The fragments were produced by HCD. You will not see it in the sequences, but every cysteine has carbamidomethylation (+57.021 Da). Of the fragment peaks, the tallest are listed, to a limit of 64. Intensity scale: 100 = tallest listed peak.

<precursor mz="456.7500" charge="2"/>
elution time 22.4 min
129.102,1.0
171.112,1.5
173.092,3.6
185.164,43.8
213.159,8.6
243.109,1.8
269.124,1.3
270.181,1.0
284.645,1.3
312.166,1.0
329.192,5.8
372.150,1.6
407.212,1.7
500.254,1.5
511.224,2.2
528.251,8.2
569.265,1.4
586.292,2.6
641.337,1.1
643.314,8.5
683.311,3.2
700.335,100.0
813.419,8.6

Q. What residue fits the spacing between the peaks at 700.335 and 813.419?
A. The gap equals 113.084 and corresponds to leucine or isoleucine (L/I), which has a residue mass of 113.084.

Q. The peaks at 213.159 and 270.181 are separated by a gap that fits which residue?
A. A gap of 57.022 fits glycine (G), residue mass 57.021.

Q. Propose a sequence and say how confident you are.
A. VLGGQERPG (probable)

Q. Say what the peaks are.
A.
171.112	int LG
173.092	y2
185.164	a2
213.159	b2
243.109	int GGQ
270.181	b3
284.645	y5-H2O++
312.166	y3-NH3
329.192	y3
372.150	int GGQE
407.212	y8++
569.265	y5-NH3
586.292	y5
643.314	y6
683.311	y7-NH3
700.335	y7
813.419	y8

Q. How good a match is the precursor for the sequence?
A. The m/z calculates to 456.7485, so the error is +3.2 ppm.

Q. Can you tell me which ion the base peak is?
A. The ion y7 accounts for m/z 700.335: the last 7 residues (GGQERPG), charge 1+.

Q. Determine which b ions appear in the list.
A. b2 and b3.